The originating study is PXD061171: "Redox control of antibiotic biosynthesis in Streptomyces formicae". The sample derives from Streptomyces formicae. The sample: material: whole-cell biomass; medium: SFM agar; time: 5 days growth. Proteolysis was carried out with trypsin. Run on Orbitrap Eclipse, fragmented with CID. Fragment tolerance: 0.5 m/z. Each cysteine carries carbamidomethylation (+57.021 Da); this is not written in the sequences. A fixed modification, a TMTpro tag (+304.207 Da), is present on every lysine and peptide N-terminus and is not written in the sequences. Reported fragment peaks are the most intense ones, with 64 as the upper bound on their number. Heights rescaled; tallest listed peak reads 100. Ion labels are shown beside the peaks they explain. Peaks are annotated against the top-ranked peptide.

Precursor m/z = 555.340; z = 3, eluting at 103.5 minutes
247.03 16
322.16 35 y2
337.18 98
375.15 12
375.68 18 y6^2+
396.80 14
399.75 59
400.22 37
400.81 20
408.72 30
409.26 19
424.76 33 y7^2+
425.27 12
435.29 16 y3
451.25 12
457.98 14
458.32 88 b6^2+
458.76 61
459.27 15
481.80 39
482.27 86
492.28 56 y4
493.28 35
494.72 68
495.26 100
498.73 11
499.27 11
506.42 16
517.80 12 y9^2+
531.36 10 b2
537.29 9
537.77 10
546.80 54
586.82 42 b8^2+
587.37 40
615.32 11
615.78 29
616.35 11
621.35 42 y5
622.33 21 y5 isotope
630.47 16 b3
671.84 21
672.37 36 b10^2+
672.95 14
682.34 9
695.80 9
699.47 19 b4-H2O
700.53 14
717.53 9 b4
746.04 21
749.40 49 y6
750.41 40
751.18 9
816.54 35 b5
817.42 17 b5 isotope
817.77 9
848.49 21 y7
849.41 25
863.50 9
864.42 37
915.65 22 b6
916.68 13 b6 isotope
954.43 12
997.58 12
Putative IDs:
#1 LLVSVVQEGLFR (0.99)
Modified residues: only the fixed ones | Matched intensity: 34% | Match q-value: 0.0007 | Order not fixed by the main ion series: L1-L2, F11-R12